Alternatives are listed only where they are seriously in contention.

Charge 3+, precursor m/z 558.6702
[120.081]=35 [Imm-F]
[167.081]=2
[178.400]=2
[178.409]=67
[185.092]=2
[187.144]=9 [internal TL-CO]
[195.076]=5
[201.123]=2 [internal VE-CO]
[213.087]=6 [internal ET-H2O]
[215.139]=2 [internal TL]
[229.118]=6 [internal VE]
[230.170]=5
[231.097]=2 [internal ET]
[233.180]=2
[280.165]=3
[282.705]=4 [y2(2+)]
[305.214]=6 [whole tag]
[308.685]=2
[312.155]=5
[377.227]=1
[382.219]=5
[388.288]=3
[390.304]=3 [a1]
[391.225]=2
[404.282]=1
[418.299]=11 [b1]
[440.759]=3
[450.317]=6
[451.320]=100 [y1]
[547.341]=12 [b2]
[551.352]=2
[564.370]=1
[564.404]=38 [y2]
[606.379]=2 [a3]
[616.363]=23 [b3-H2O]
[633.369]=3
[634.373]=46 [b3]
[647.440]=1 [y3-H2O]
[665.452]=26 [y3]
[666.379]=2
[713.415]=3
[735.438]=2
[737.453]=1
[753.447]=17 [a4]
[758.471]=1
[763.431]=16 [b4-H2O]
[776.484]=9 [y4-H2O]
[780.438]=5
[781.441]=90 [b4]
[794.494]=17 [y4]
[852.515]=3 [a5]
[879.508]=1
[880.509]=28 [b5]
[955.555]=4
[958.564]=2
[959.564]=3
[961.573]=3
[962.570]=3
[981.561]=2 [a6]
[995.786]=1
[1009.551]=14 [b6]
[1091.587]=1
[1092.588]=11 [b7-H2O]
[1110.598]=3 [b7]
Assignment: (+304.21)-IESFVETLK(+304.21)
Assignment confidence: 0.99
Mods: a TMTpro tag on the N-terminus and a TMTpro tag on K9
Elemental formula: C65[13C]14H130N12[15N]4O22
Calculated monoisotopic mass: 1672.9897 Da
Precursor error: -0.5 ppm
Matched intensity: 78%
Bond coverage: 8 of 8
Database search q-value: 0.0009
Measured neutral mass: 1672.989 Da
Order not shown by the fragments: none

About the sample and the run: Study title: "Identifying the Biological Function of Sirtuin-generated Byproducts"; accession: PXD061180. The analysed material came from Homo sapiens. HCT116 NP-40 lysates treated 30 min with 1 mM metabolite or water, heated 48-58 °C, soluble fraction pooled, SP3 trypsin/LysC digestion, TMTpro labelling, basic RP fractionation (12 fractions), nanoLC-MS/MS on Orbitrap Fusion Lumos, HCD MS2. Digestion of the proteins employed trypsin. Spectra from Orbitrap Fusion Lumos, fragmentation method HCD.